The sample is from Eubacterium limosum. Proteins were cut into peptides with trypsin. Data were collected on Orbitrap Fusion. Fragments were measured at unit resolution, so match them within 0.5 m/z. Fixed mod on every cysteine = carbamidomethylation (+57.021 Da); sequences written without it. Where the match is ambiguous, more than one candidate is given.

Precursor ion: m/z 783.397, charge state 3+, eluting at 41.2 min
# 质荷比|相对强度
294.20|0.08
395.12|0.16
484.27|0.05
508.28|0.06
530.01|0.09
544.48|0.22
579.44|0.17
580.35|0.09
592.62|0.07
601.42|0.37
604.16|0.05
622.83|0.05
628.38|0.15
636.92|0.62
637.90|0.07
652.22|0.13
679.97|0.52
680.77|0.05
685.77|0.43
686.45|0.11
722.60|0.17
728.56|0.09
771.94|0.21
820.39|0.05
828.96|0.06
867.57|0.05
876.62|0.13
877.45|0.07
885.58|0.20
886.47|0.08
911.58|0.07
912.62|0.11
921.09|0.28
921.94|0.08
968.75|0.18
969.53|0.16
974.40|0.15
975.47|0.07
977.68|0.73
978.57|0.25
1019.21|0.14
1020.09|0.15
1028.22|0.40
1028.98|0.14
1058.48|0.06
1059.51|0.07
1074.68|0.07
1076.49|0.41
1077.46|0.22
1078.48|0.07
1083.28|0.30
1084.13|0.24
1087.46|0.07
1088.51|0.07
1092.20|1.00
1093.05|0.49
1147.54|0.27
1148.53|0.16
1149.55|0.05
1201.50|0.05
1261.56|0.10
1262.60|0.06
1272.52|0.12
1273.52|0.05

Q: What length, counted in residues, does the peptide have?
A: It contains 21 residues.

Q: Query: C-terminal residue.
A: Phenylalanine, symbol F.

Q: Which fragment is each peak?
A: y2 294.20 | y3 395.12 | y4 508.28 | b9++ 544.48 | b10++ 601.42 | b5 604.16 | b11++ 636.92 | b12++ 685.77 | b15++ 828.96 | b16-H2O++ 876.62 | b16++ 885.58 | b17++ 921.09 | b8 974.40 | b8 isotope 975.47 | b18++ 977.68 | b19-H2O++ 1019.21 | b19++ 1028.22 | y10-H2O 1058.48 | y10 1076.49 | y10 isotope 1077.46 | b9 1087.46 | b20++ 1092.20 | y11 1147.54 | y11 isotope 1148.53 | b10 1201.50 | y12 1261.56 | y12 isotope 1262.60 | b11 1272.52 | b11 isotope 1273.52

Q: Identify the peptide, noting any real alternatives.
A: LDDEMKELLNAPADTIALTQF (99%)

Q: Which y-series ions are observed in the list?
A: y2, y3, y4, y10, y11 and y12.

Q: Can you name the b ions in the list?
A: b5, b8, b9, b10, b11, b12, b15, b16, b17, b18, b19 and b20.